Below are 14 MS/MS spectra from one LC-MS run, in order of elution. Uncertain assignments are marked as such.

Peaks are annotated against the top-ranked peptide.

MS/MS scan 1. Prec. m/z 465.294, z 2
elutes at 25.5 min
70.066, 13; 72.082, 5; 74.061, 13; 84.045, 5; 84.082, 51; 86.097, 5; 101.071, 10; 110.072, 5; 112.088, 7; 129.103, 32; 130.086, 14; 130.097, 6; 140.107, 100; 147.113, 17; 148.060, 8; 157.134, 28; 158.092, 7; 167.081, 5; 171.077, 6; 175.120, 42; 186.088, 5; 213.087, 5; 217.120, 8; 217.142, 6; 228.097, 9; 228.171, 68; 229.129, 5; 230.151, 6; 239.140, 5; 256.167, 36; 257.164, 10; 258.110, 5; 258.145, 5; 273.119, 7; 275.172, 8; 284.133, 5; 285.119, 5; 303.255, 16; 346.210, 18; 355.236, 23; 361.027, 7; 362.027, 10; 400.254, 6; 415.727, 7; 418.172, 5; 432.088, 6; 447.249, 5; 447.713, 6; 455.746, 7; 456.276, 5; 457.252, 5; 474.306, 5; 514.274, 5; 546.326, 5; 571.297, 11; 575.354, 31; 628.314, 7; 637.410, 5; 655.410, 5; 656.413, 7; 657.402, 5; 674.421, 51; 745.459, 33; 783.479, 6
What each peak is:
mz,ion
147.113,y1 +K
275.172,y2 +Q
346.210,y3 +A
474.306,y4 +K
575.354,y5 +T
674.421,y6 +V
745.459,y7 +A
256.167,b2 +K[+56.0262]A
355.236,b3 +V
655.410,b6 +TKA
783.479,b7 +Q
129.103,y1-H2O
130.086,y1-NH3
257.164,y2-H2O
258.145,y2-NH3
656.413,y6-H2O
657.402,y6-NH3
239.140,b2-NH3
637.410,b6-H2O
157.134,a1
228.171,a2
230.151,internal TK
400.254,internal AVTK
72.082,imm(V)
74.061,imm(T)
84.045,imm(Q-NH3)
84.082,imm(K-NH3)
101.071,imm(Q)
First choice: K[+56.0262]AVTKAQK
Probability: 0.85
Modified residues: propionylation on K1; Calculated mass: 928.5706 Da; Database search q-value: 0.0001

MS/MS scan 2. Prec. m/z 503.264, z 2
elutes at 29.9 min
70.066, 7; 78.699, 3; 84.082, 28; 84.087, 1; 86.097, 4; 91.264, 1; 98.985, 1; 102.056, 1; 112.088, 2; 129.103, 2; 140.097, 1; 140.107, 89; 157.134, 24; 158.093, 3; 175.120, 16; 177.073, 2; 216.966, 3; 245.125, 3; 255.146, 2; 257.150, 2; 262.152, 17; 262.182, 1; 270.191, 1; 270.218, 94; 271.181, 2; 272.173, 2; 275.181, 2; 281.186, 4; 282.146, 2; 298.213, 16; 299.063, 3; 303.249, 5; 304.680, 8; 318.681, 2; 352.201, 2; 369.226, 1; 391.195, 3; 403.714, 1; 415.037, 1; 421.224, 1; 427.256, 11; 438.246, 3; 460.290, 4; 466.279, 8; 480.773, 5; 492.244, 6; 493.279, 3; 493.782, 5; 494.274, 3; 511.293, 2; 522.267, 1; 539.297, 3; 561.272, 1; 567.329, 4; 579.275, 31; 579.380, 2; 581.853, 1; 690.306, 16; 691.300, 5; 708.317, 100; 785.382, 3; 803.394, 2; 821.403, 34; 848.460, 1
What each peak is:
mz,ion
175.120,y1 +R
262.152,y2 +S
391.195,y3 +E
492.244,y4 +T
579.275,y5 +S
708.317,y6 +E
821.403,y7 +L
298.213,b2 +K[+56.0262]L
427.256,b3 +E
158.093,y1-NH3
245.125,y2-NH3
690.306,y6-H2O
803.394,y7-H2O
281.186,b2-NH3
157.134,a1
270.218,a2
86.097,imm(L/I)
102.056,imm(E)
112.088,imm(R-NH3)
First choice: K[+56.0262]LESTESR
Probability: 0.90
Modified residues: propionylation on K1; Calculated mass: 1004.5138 Da; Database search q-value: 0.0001

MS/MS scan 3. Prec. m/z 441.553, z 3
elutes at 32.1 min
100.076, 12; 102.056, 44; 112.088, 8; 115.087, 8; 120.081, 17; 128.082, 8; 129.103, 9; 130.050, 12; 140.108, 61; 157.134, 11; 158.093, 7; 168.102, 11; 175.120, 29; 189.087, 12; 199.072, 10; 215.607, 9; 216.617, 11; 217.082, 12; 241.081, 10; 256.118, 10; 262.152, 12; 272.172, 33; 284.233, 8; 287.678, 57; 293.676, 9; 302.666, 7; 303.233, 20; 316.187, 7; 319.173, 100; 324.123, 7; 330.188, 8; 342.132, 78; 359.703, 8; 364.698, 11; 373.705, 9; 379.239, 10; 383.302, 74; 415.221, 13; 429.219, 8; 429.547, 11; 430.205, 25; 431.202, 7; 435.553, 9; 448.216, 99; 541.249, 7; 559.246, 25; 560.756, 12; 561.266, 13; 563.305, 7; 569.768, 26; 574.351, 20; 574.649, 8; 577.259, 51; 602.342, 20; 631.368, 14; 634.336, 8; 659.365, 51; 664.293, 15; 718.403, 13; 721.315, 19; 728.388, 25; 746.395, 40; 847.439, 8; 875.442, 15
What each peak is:
mz,ion
175.120,y1 +R
262.152,y2 +S
319.173,y3 +G
448.216,y4 +E
577.259,y5 +E
664.293,y6 +S
721.315,y7 +G
569.768,y11(2+)
602.342,b5
659.365,b6 +G
330.188,b6(2+)
746.395,b7 +S
373.705,b7(2+)
875.442,b8 +E
158.093,y1-NH3
430.205,y4-H2O
215.607,y4-H2O(2+)
559.246,y5-H2O
560.756,y11-H2O(2+)
728.388,b7-H2O
364.698,b7-H2O(2+)
429.219,b8-H2O(2+)
157.134,a1
574.351,a5
631.368,a6
718.403,a7
435.553,precursor-H2O(3+)
189.087,internal SE-CO
199.072,internal SE-H2O
217.082,internal SE
102.056,imm(E)
112.088,imm(R-NH3)
120.081,imm(F)
First choice: K[+56.0262]GRGFGSEEGSR
Probability: 0.85
Modified residues: propionylation on K1; Calculated mass: 1321.6375 Da; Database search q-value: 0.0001

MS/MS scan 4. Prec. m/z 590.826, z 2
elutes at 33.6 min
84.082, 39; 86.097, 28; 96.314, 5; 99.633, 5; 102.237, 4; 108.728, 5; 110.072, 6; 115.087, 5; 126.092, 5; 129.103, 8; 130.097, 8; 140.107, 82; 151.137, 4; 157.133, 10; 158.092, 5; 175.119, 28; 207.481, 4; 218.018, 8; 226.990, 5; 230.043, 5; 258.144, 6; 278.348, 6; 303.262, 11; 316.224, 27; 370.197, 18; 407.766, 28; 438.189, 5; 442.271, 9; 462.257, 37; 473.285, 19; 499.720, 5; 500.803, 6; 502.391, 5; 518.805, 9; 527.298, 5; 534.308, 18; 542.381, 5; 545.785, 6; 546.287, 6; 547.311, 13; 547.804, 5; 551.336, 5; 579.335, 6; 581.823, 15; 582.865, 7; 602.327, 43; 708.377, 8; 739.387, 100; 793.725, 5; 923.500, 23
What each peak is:
mz,ion
175.119,y1 +R
473.285,y3 +K[+56.0262]N
602.327,y4 +E
739.387,y5 +H
370.197,y5(2+)
923.500,y7 +AL
462.257,y7(2+)
258.144,b2 +EK
442.271,b4 +AL
158.092,y1-NH3
581.823,precursor-H2O(2+)
84.082,imm(K-NH3)
86.097,imm(L/I)
110.072,imm(H)
First choice: EKALHEK[+56.0262]NR
Probability: 0.55
Other possibilities: EKALEHK[+56.0262]NR - 0.20

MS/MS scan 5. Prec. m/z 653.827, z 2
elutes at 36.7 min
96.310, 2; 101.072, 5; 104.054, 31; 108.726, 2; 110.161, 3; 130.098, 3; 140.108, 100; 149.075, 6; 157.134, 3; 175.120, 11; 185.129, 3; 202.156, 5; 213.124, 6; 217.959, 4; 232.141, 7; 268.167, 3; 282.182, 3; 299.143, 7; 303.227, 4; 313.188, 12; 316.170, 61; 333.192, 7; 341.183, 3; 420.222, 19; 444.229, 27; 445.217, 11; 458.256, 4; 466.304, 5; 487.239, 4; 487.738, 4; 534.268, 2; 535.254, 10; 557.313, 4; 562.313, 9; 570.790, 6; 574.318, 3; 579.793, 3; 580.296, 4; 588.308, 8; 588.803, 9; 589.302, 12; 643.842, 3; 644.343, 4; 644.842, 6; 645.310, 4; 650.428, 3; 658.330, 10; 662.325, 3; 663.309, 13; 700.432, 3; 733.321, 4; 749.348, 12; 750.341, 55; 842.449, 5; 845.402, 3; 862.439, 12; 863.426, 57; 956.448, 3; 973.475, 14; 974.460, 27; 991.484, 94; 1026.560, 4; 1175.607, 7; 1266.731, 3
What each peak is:
mz,ion
175.120,y1 +R
750.341,y5
863.426,y6 +I
991.484,y7 +Q
1175.607,y8 +K[+56.0262]
588.308,y8(2+)
316.170,b2 +MK[+56.0262]
444.229,b3 +Q
557.313,b4 +I
733.321,y5-NH3
973.475,y7-H2O
974.460,y7-NH3
487.239,y7-H2O(2+)
487.738,y7-NH3(2+)
579.793,y8-NH3(2+)
299.143,b2-NH3
645.310,precursor-NH3(2+)
313.188,internal K[+56.0262]Q
101.072,imm(Q)
104.054,imm(M)
580.296,y8-NH3(2+)+i
First choice: MK[+56.0262]QIM[+15.9949]EDK[+56.0262]R
Probability: 0.90
Modified residues: propionylation on K2, oxidation on M5 and propionylation on K8; Calculated mass: 1305.6421 Da; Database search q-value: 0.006

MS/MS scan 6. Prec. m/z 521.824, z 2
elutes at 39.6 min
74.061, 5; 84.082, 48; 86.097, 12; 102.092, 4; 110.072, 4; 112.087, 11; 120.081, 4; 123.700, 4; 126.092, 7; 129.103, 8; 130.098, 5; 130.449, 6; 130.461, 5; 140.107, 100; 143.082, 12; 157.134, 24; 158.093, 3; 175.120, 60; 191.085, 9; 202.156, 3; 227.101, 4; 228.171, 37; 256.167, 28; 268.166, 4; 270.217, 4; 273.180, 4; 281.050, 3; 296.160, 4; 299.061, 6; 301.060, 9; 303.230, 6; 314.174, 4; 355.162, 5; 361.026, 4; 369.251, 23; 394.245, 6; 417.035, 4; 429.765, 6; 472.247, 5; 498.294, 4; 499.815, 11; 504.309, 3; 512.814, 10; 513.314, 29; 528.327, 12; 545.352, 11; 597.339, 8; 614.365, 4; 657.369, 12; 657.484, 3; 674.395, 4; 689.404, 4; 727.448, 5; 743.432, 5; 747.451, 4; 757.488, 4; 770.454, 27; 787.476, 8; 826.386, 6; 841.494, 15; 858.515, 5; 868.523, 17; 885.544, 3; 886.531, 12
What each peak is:
mz,ion
175.120,y1 +R
545.352,y4 +TLR
273.180,y4(2+)
674.395,y5 +E
787.476,y6 +L
394.245,y6(2+)
858.515,y7 +A
429.765,y7(2+)
256.167,b2 +K[+56.0262]A
369.251,b3 +L
498.294,b4 +E
868.523,b7 +TLR
158.093,y1-NH3
528.327,y4-NH3
657.369,y5-NH3
770.454,y6-NH3
841.494,y7-NH3
157.134,a1
228.171,a2
512.814,precursor-H2O(2+)
513.314,precursor-NH3(2+)
296.160,internal ALE-H2O
314.174,internal ALE
74.061,imm(T)
86.097,imm(L/I)
112.087,imm(R-NH3)
First choice: K[+56.0262]ALETLRR
Probability: 0.85
Modified residues: propionylation on K1; Calculated mass: 1041.6295 Da; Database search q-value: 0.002

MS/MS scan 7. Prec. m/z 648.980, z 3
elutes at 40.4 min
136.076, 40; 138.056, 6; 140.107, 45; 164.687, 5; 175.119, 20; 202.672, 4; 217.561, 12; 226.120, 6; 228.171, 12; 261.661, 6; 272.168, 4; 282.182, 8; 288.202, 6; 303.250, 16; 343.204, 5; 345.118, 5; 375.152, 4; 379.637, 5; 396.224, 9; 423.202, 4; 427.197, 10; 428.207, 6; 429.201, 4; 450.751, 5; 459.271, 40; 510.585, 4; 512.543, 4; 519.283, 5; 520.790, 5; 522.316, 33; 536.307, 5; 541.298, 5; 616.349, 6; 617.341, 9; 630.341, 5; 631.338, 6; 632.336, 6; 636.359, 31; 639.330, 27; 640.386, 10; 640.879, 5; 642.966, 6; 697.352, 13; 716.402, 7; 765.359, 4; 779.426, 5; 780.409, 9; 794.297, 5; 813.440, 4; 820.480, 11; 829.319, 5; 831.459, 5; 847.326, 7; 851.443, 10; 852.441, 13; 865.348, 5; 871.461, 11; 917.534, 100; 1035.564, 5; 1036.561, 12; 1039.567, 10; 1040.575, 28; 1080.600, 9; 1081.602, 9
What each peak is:
mz,ion
175.119,y1 +R
288.202,y2 +L
522.316,y4 +PH
261.661,y4(2+)
636.359,y5 +N
820.480,y6 +K[+56.0262]
917.534,y7 +P
459.271,y7(2+)
1080.600,y8 +Y
794.297,b9
427.197,b6-CH4SO
847.326,b10-H2O
282.182,internal PK[+56.0262]
375.152,internal STDA
396.224,internal PK[+56.0262]N
630.341,internal PK[+56.0262]NPH
136.076,imm(Y)
1081.602,y8+i
First choice: GAGSAM[+15.9949]STDAYPK[+56.0262]NPHLR
Probability: 0.40

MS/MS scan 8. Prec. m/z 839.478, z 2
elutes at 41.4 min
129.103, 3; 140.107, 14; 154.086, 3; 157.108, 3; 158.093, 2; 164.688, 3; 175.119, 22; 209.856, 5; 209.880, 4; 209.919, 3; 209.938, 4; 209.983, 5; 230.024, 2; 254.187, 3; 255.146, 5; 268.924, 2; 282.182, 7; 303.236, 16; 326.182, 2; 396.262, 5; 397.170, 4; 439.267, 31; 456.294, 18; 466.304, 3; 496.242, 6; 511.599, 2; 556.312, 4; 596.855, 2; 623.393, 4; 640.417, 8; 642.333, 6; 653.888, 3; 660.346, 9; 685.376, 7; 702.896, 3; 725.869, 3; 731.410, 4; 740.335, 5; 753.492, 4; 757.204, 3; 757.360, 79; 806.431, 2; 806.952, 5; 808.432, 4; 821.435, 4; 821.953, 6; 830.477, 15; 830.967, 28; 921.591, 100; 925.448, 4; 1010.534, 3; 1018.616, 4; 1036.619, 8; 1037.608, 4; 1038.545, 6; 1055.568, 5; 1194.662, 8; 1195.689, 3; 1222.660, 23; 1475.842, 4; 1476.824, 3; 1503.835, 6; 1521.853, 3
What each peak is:
mz,ion
175.119,y1 +R
456.294,y3 +PK[+56.0262]
640.417,y4 +K[+56.0262]
753.492,y5 +L
921.591,y7 +PA
1036.619,y8 +D
653.888,y10(2+) +NR
642.333,b6
757.360,b7 +D
925.448,b9 +PA
1038.545,b10 +L
1222.660,b11 +K[+56.0262]
1503.835,b13 +PK[+56.0262]
157.108,y1-H2O
158.093,y1-NH3
439.267,y3-NH3
623.393,y4-NH3
1018.616,y8-H2O
740.335,b7-NH3
1010.534,a10
1194.662,a11
1475.842,a13
830.477,precursor-H2O(2+)
830.967,precursor-NH3(2+)
254.187,internal K[+56.0262]P-CO
282.182,internal K[+56.0262]P
466.304,internal K[+56.0262]PK[+56.0262]
First choice: LSGNNRDPALK[+56.0262]PK[+56.0262]R
Probability: 0.90
Modified residues: propionylation on K11 and propionylation on K13; Calculated mass: 1676.9322 Da; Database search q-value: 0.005

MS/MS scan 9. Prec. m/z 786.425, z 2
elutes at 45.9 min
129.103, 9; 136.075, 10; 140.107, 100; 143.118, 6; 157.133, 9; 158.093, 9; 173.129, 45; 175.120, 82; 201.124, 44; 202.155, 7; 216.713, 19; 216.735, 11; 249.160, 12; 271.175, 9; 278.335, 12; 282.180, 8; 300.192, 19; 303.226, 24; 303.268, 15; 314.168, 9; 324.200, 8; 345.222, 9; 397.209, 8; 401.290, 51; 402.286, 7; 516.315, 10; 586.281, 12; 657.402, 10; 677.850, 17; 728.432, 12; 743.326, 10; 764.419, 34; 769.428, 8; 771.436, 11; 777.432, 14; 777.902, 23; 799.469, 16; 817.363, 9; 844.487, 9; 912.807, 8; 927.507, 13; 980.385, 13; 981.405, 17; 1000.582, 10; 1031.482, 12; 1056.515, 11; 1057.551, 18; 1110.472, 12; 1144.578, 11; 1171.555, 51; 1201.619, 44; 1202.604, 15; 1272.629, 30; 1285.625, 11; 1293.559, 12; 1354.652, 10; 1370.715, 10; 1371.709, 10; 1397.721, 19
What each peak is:
mz,ion
175.120,y1 +R
401.290,y3 +LL
516.315,y4 +D
1031.482,y8
1371.709,y10 +K[+56.0262]R
201.124,b2 +TV
927.507,b7
1056.515,b8 +E
1171.555,b9 +D
586.281,b9(2+)
1397.721,b11 +LL
158.093,y1-NH3
271.175,y2-NH3
677.850,y10-NH3(2+)
173.129,a2
777.432,precursor-H2O(2+)
777.902,precursor-NH3(2+)
First choice: TVK[+56.0262]RQEEEDLLR
Probability: 0.80

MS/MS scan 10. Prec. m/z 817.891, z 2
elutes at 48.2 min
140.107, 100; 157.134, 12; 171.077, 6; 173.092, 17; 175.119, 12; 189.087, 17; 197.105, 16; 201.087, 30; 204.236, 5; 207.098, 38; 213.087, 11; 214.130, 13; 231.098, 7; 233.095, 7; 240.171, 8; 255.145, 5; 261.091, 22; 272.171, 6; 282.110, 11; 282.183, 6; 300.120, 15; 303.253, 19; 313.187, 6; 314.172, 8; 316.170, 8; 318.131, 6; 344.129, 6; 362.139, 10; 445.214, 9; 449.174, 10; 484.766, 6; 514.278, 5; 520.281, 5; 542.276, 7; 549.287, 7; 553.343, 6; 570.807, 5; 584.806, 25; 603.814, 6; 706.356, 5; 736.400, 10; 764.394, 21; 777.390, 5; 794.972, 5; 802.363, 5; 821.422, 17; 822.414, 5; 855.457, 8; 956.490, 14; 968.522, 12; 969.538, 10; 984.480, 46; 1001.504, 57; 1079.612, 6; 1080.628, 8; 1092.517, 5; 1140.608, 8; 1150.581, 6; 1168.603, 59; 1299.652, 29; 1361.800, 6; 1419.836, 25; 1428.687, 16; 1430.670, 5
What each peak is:
mz,ion
207.098,y2 +TS
201.087,b2 +AE
314.172,b3 +L
764.394,b6 +EK[+56.0262]H
821.422,b7 +G
984.480,b8 +Y
1168.603,b9 +K[+56.0262]
584.806,b9(2+)
1299.652,b10 +M
1428.687,b11 +E
189.087,y2-H2O
318.131,y3-H2O
449.174,y4-H2O
173.092,a2
736.400,a6
956.490,a8
1140.608,a9
344.129,internal MET-H2O
362.139,internal MET
445.214,internal K[+56.0262]ME
542.276,internal K[+56.0262]HGY
First choice: AELEK[+56.0262]HGYK[+56.0262]METS
Probability: 0.90
Modified residues: propionylation on K5 and propionylation on K9; Calculated mass: 1633.7658 Da; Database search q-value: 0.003

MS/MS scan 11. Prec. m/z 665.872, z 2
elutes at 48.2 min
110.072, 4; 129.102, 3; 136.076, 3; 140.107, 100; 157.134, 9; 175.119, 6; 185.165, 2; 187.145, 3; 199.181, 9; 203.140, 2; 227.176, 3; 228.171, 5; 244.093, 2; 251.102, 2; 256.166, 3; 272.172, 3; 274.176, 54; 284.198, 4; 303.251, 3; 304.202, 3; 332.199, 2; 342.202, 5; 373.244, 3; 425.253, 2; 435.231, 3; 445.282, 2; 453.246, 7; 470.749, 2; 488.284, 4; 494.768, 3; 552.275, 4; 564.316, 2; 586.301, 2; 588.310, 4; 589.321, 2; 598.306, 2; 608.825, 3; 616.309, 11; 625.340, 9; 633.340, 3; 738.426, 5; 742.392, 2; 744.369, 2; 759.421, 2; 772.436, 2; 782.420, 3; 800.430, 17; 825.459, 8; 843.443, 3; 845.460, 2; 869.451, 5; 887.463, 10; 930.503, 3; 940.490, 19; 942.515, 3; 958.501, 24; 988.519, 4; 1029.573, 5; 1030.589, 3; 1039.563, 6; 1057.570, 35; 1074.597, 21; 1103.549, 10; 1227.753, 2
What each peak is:
mz,ion
274.176,y2 +K[+56.0262]A
373.244,y3 +V
453.246,b4
616.309,b5 +Y
800.430,b6 +K[+56.0262]
887.463,b7 +S
958.501,b8 +A
1057.570,b9 +V
256.166,y2-H2O
435.231,b4-H2O
782.420,b6-H2O
869.451,b7-H2O
940.490,b8-H2O
470.749,b8-H2O(2+)
1039.563,b9-H2O
187.145,a2
425.253,a4
588.310,a5
772.436,a6
930.503,a8
1029.573,a9
284.198,internal VK[+56.0262]
586.301,internal THYK[+56.0262]
110.072,imm(H)
136.076,imm(Y)
First choice: TLTHYK[+56.0262]SAVK[+56.0262]A
Probability: 0.90
Modified residues: propionylation on K6 and propionylation on K10; Calculated mass: 1329.7293 Da; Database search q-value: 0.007

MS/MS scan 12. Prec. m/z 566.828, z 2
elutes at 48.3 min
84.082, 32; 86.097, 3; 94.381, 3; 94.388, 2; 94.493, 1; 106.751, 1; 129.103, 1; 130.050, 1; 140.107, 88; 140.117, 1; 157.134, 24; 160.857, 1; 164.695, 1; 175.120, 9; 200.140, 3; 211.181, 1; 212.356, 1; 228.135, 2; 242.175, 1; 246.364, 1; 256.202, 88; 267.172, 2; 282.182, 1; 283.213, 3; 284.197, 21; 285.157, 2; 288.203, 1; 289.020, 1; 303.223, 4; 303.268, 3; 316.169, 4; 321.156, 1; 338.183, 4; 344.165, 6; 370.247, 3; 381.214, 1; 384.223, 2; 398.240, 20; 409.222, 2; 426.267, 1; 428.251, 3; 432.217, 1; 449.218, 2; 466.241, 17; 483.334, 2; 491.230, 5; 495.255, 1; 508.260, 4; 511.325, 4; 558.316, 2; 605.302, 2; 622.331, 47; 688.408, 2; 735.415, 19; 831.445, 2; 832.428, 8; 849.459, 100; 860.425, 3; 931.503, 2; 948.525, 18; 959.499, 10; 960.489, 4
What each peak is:
mz,ion
175.120,y1 +R
338.183,y2 +Y
409.222,y3 +A
466.241,y4 +G
622.331,y6 +GV
735.415,y7 +L
849.459,y8 +N
948.525,y9 +V
284.197,b2 +K[+56.0262]V
398.240,b3 +N
511.325,b4 +L
321.156,y2-NH3
449.218,y4-NH3
605.302,y6-NH3
832.428,y8-NH3
931.503,y9-NH3
267.172,b2-NH3
381.214,b3-NH3
157.134,a1
256.202,a2
370.247,a3
483.334,a4
558.316,precursor-NH3(2+)
200.140,internal NL-CO
228.135,internal NL
285.157,internal NLG
384.223,internal VNLG
86.097,imm(L/I)
First choice: K[+56.0262]VNLGVGAYR
Probability: 0.85
Other possibilities: [+56.0262]-KVNLGVGAYR - 0.05
Modified residues: propionylation on K1; Calculated mass: 1131.6400 Da; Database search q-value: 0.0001

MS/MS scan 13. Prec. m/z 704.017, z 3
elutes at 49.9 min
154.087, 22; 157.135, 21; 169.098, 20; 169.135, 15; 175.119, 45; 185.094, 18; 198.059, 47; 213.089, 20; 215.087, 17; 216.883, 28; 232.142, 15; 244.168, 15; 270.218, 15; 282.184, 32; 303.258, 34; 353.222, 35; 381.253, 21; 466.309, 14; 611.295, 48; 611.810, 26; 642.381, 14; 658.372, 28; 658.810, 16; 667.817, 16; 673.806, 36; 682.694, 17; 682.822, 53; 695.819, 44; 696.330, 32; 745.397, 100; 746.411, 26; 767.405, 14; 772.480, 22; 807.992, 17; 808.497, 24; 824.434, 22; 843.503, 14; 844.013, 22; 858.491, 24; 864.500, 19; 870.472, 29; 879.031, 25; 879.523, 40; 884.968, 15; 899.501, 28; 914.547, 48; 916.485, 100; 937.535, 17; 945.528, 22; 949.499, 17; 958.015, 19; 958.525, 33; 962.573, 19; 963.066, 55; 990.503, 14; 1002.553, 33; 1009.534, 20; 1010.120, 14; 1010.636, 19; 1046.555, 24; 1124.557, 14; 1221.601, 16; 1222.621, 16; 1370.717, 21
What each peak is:
mz,ion
175.119,y1 +R
658.372,y5
745.397,y6 +S
858.491,y7 +I
945.528,y8 +S
1002.553,y9 +G
767.405,y13(2+)
824.434,y14(2+) +N
916.485,y15(2+) +K[+56.0262]
215.087,b2-CH4SO
682.694,precursor-CH4SO(3+)
First choice: M[+15.9949]MK[+56.0262]NRPFMGSISQQNIR
Probability: 0.45
Other possibilities: MM[+15.9949]K[+56.0262]NRPFMGSISQQNIR - 0.40

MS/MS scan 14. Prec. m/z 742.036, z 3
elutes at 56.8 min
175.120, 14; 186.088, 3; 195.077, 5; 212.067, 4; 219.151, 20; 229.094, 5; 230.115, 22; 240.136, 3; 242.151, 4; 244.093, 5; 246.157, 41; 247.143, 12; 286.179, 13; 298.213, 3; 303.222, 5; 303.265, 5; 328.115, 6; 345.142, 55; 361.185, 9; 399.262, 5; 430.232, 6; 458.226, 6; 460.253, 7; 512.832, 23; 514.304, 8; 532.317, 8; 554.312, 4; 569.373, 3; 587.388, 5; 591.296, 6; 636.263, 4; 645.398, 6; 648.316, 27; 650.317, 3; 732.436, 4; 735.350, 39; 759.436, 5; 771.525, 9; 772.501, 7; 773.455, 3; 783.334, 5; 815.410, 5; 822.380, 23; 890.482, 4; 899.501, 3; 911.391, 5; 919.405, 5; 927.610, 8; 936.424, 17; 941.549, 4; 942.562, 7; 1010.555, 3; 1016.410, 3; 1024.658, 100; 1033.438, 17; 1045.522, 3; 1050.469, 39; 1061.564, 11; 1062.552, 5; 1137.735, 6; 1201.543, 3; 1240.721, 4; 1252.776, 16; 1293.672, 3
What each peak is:
mz,ion
175.120,y1 +R
246.157,y2 +A
361.185,y3 +D
460.253,y4 +V
591.296,y5 +M
648.316,y6 +G
735.350,y7 +S
822.380,y8 +S
936.424,y9 +N
1050.469,y10 +N
247.143,b2 +FV
532.317,b4 +TK[+56.0262]
645.398,b5 +I
759.436,b6 +N
890.482,b7 +M
919.405,y9-NH3
1033.438,y10-NH3
514.304,b4-H2O
219.151,a2
229.094,internal NN
286.179,internal TK[+56.0262]
298.213,internal K[+56.0262]I
399.262,internal TK[+56.0262]I
First choice: FVTK[+56.0262]INMNGINNSSGMVDAR
Probability: 0.90
Modified residues: propionylation on K4; Calculated mass: 2223.0776 Da; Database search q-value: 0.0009

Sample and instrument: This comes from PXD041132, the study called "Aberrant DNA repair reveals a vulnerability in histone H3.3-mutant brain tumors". Source organism: Homo sapiens. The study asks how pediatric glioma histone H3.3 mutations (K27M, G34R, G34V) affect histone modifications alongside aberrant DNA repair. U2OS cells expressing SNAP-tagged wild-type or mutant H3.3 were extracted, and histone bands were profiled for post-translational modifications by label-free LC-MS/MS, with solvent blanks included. Conditions of this sample: strain: U2OS; material: cells (histone gel bands from total extract). Digestion of the proteins employed trypsin. Spectra from Q Exactive HF, fragmentation method HCD.